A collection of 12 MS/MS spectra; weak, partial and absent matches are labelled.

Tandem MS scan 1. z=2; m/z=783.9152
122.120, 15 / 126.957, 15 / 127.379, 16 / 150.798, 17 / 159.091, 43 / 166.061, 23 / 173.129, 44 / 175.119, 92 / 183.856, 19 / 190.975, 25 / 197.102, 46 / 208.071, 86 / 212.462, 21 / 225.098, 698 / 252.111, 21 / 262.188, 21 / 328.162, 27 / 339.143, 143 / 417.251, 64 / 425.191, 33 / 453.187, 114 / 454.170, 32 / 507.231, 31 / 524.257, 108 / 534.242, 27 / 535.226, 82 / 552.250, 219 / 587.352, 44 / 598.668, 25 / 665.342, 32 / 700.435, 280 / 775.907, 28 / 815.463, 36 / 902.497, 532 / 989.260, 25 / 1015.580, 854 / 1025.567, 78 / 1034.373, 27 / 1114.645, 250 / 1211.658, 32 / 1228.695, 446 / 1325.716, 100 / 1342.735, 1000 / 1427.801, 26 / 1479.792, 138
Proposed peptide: SHNNVISDLGILER
Match confidence: 60%
Also possible: SHNNVISDLGLLER [40%]
The I/L forms fit the peaks equally well.
Fragment ions (first sequence): 1342.735 (y12), 1015.580 (y9), 225.098 (b2), 902.497 (y8), 1228.695 (y11), 700.435 (y6), 1114.645 (y10), 552.250 (b5), 339.143 (b3), 1479.792 (y13), 453.187 (b4), 524.257 (a5), 1325.716 (y12-NH3), 175.119 (y1), 535.226 (b5-NH3), 417.251 (y3), 197.102 (a2), 587.352 (y5), 815.463 (y7), 425.191 (b8-H2O(2+)), 1211.658 (y11-NH3), 665.342 (b6), 328.162 (internal NNV), 534.242 (b5-H2O), 252.111 (internal HN)

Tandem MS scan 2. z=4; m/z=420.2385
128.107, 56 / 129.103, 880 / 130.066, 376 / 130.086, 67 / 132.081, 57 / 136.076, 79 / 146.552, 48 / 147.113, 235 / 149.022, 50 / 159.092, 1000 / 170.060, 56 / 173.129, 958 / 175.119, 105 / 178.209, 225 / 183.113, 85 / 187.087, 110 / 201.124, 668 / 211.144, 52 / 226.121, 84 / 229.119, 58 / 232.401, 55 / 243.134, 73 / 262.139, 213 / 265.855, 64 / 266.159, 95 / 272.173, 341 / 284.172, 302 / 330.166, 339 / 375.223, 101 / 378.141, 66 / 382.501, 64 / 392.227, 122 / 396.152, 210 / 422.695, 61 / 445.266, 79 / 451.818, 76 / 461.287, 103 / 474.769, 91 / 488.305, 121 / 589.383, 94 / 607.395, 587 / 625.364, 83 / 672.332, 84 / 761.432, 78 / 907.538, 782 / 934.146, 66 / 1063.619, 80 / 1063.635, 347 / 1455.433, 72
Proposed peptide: SLEVWGVGDKPLIHK
Match confidence: 99%
Bonds covered: 8 of 14; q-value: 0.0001
Fragment ions: 159.092 (immonium W), 173.129 (a2), 129.103 (y1-H2O), 907.538 (y8), 201.124 (b2), 607.395 (y5), 330.166 (b3), 284.172 (y2), 147.113 (y1), 461.287 (internal PLIH), 266.159 (y2-H2O), 183.113 (b2-H2O), 672.332 (b6), 1063.619 (y10), 445.266 (y8-H2O(2+)), 243.134 (internal LE), 130.086 (y1-NH3), 229.119 (internal EV), 211.144 (internal PL)

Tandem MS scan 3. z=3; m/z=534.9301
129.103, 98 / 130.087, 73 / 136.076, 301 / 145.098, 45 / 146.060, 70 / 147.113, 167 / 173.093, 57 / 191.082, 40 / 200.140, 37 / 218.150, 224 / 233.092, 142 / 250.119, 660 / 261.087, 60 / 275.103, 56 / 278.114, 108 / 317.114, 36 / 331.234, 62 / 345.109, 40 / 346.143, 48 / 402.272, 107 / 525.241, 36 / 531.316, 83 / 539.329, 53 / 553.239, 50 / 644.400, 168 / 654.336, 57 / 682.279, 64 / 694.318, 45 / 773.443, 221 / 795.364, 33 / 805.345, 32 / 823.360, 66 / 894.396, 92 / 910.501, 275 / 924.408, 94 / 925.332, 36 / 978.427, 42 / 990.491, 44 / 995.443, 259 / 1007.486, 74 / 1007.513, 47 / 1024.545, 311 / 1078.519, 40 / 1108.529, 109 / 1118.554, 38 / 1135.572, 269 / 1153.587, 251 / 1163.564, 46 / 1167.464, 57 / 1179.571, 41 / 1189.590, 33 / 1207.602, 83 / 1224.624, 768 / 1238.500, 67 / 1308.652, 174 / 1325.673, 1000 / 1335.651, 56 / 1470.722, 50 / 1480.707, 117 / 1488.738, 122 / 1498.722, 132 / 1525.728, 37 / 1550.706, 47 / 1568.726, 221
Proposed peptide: NYTAENHELEALAK
Match confidence: 99%
Bonds covered: 13 of 13; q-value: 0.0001; Source protein: Ferritin light chain (Fer2LCH, A0A7E5WUT2)
Fragment ions: 1325.673 (y12), 1224.624 (y11), 250.119 (a2), 1024.545 (y9), 136.076 (immonium Y), 910.501 (y8), 1135.572 (y10-H2O), 1153.587 (y10), 218.150 (y2), 773.443 (y7), 1308.652 (y12-NH3), 644.400 (y6), 147.113 (y1), 1488.738 (y13), 278.114 (b2), 402.272 (y4), 129.103 (y1-H2O), 1207.602 (y11-NH3), 531.316 (y5), 130.087 (y1-NH3), 331.234 (y3), 261.087 (b2-NH3), 173.093 (internal TA), 654.336 (y12-H2O(2+)), 1470.722 (y13-H2O), 1007.513 (y9-NH3), 145.098 (internal TA-CO), 200.140 (y2-H2O)

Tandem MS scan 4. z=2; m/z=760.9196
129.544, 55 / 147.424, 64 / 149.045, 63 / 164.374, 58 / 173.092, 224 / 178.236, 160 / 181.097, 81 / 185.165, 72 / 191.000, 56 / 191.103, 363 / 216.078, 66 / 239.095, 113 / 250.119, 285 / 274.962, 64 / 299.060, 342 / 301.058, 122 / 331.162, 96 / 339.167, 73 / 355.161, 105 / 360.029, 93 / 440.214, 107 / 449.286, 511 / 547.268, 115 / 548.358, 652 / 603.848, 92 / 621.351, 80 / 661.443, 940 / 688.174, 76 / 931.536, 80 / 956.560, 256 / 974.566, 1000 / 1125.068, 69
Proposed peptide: VIVHVLPDTPTSATA
Match confidence: 90%
Bonds covered: 5 of 14; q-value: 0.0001
Fragment ions: 974.566 (b9), 661.443 (b6), 548.358 (b5), 449.286 (b4), 191.103 (y2), 956.560 (b9-H2O), 173.092 (y2-H2O), 547.268 (y6), 331.162 (y4-H2O), 621.351 (b12-H2O(2+)), 185.165 (a2)

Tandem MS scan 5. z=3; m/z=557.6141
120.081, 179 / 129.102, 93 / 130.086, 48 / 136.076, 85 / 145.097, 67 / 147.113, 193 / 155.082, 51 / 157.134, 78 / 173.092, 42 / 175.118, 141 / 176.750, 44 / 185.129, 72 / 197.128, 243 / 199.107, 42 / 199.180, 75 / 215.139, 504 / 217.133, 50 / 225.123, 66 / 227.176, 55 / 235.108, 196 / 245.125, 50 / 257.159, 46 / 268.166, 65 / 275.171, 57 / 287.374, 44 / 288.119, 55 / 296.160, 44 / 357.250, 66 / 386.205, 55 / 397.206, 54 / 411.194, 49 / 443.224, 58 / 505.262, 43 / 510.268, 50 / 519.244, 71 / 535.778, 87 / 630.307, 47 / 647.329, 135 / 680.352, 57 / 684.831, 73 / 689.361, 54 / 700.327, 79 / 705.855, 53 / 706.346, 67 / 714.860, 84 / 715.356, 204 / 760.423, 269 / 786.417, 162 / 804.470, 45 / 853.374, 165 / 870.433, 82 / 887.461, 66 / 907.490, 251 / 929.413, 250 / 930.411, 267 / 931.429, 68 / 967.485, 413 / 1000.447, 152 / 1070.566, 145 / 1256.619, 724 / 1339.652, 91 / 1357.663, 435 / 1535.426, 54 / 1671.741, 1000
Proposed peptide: ELATGEYFLKDEQK
Match confidence: 99%
Bonds covered: 10 of 13; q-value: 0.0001
Fragment ions: 1256.619 (y10), 215.139 (a2), 1357.663 (y11), 760.423 (y6), 907.490 (y7), 147.113 (y1), 120.081 (immonium F), 1070.566 (y8), 647.329 (y5), 129.102 (y1-H2O), 1339.652 (y11-H2O), 535.778 (y8(2+)), 136.076 (immonium Y), 714.860 (y12(2+)), 157.134 (internal LA-CO), 185.129 (internal LA), 519.244 (y4), 145.097 (internal AT-CO), 706.346 (y12-NH3(2+)), 225.123 (b2-H2O), 275.171 (y2), 386.205 (y3-H2O), 288.119 (internal TGE), 397.206 (b4-H2O), 705.855 (y12-H2O(2+)), 155.082 (internal AT-H2O), 130.086 (y1-NH3), 630.307 (y5-NH3), 257.159 (y2-H2O), 296.160 (b3-H2O), 173.092 (internal AT)

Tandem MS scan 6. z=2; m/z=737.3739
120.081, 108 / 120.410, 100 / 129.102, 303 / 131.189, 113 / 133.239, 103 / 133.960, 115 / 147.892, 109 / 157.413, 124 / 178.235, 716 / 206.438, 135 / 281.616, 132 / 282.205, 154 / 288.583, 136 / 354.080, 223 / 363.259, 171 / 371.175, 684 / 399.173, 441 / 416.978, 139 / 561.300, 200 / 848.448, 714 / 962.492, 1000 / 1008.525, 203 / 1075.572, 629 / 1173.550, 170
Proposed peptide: (pyro)-QMGVLNSSIGSLER
Match confidence: 90%
Bonds covered: 4 of 13; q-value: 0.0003
Fragment ions: 962.492 (y9), 848.448 (y8), 371.175 (a4), 1075.572 (y10), 399.173 (b4), 561.300 (y5)

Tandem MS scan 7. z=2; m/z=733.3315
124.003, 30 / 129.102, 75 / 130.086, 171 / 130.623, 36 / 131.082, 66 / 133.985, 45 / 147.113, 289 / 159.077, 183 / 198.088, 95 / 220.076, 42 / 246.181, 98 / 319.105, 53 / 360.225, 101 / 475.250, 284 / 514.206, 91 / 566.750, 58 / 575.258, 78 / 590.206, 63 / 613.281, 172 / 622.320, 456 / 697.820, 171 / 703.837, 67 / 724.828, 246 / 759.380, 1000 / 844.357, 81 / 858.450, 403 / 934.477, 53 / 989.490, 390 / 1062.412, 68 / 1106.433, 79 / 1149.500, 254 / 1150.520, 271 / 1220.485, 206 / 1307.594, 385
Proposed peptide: ASGTC(cam)MVHFDNVK
Match confidence: 99%
Bonds covered: 11 of 12; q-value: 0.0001; Source protein: Short/branched chain specific acyl-CoA dehydrogenase, mitochondrial (LOC113505313, A0A7E5WSI0)
Fragment ions: 759.380 (y6), 622.320 (y5), 858.450 (y7), 989.490 (y8), 1307.594 (y11), 147.113 (y1), 475.250 (y4), 724.828 (p-NH3(2+)), 1220.485 (b11), 159.077 (b2), 130.086 (y1-NH3), 697.820 (y12(2+)), 360.225 (y3), 246.181 (y2), 198.088 (b3-H2O), 514.206 (internal HFDN), 844.357 (b8), 1106.433 (b10), 575.258 (y9(2+)), 129.102 (y1-H2O), 131.082 (a2), 590.206 (b6-H2O), 566.750 (y9-NH3(2+)), 319.105 (internal GTC(cam))

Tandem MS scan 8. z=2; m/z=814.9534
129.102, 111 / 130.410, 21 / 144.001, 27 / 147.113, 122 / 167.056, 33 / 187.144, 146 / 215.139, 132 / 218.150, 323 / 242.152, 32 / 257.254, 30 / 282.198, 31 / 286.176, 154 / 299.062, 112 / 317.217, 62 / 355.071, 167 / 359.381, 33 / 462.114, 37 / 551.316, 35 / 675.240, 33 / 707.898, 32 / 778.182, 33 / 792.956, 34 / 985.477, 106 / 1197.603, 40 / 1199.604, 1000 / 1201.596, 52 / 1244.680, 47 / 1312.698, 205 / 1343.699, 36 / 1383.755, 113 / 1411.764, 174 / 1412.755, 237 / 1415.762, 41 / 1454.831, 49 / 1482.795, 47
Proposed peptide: TLAVNAARDATDLVAK
Match confidence: 90%
Bonds covered: 7 of 15; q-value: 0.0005
Fragment ions: 1199.604 (b12), 218.150 (y2), 1412.755 (b14 13C), 1312.698 (b13), 1411.764 (b14), 286.176 (b3), 187.144 (a2), 215.139 (b2), 147.113 (y1), 1383.755 (a14), 129.102 (y1-H2O), 317.217 (y3), 1482.795 (b15), 1244.680 (y12), 707.898 (y14(2+))

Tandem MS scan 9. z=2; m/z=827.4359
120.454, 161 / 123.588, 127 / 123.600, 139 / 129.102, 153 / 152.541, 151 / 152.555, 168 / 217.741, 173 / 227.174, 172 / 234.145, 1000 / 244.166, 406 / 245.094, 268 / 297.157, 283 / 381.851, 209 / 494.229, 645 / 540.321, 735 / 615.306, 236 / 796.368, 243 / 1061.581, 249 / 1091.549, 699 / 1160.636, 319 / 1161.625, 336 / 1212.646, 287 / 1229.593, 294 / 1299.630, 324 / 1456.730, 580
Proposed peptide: LLQAHGLQEAVMESK
Match confidence: 90%
Bonds covered: 6 of 14; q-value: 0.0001; Source protein: Tubulin--tyrosine ligase-like protein 5 (LOC113504710, A0A7E5WQ87)
Fragment ions: 234.145 (y2), 1091.549 (y10), 494.229 (y4), 1299.630 (y12), 1160.636 (b11), 1061.581 (b10), 227.174 (b2), 129.102 (y1-H2O)

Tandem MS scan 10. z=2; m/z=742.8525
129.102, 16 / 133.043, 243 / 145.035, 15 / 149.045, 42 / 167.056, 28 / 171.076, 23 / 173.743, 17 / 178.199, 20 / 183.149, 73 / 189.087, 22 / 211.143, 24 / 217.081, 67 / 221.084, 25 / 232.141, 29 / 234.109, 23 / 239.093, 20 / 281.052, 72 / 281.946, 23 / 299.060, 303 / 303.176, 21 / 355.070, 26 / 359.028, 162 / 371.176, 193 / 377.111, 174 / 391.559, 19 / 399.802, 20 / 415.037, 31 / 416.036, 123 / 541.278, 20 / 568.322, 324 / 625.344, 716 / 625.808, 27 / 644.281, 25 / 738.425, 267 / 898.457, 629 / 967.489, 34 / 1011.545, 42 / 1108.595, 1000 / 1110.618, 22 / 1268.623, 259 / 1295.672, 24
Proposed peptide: SEC(cam)PIC(cam)LGPPAAGR
Match confidence: 99%
Bonds covered: 9 of 13; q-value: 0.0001; Source protein: E3 ubiquitin-protein ligase RNF10 (LOC113491708, A0A7E5V8P1)
Fragment ions: 1108.595 (y11), 625.344 (y7), 898.457 (y9), 568.322 (y6), 738.425 (y8), 1268.623 (y12), 133.043 (immonium C(cam)), 371.176 (internal C(cam)PI), 377.111 (b3), 183.149 (internal PI-CO), 217.081 (b2), 1011.545 (y10), 232.141 (y2), 211.143 (internal PI), 189.087 (a2), 303.176 (y3), 541.278 (internal PIC(cam)LG)

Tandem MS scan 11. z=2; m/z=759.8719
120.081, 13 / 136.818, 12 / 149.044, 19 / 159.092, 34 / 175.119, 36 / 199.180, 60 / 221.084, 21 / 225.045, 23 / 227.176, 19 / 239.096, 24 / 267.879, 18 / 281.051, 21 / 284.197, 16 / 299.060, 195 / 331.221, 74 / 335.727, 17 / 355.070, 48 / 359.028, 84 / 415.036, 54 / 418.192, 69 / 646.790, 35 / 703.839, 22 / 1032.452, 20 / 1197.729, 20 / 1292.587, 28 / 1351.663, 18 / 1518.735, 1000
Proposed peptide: LLGWVDEEMDRR
Match confidence: 90%
Bonds covered: 5 of 11; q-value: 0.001; Source protein: Uncharacterized protein LOC113491951 (LOC113491951, A0A7E5V9L1)
Fragment ions: 1518.735 (p), 331.221 (y2), 418.192 (y6(2+)), 199.180 (a2), 175.119 (y1), 646.790 (y10(2+)), 159.092 (immonium W), 1032.452 (y8-NH3), 227.176 (b2), 284.197 (b3)

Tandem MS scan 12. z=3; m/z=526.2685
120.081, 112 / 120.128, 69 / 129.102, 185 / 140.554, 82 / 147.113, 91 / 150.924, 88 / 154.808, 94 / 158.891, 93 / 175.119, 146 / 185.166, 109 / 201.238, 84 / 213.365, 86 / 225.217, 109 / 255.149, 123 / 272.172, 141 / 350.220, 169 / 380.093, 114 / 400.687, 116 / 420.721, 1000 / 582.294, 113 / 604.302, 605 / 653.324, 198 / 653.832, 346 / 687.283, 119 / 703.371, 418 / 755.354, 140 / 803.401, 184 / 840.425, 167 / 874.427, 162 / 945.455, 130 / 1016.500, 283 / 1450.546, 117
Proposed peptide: ATVAAFAAAEGHAHPR
Match confidence: 90%
Bonds covered: 7 of 15; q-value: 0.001; Source protein: Protein lin-7 homolog (LOC118267013, A0A2H1WWF0)
Fragment ions: 703.371 (b8), 1016.500 (y10), 653.324 (b14(2+)), 803.401 (y7), 874.427 (y8), 175.119 (y1), 272.172 (y2), 945.455 (y9), 255.149 (y2-NH3), 582.294 (y11(2+)), 120.081 (immonium F)

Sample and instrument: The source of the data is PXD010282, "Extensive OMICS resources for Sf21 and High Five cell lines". Organisms in this study: Spodoptera frugiperda and Trichoplusia ni. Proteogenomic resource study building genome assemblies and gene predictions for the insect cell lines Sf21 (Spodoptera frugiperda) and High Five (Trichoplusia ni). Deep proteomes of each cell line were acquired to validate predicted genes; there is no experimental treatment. Digestion enzyme: trypsin. Fragment m/z values are singly charged equivalents where a charge could be assigned, and as recorded otherwise.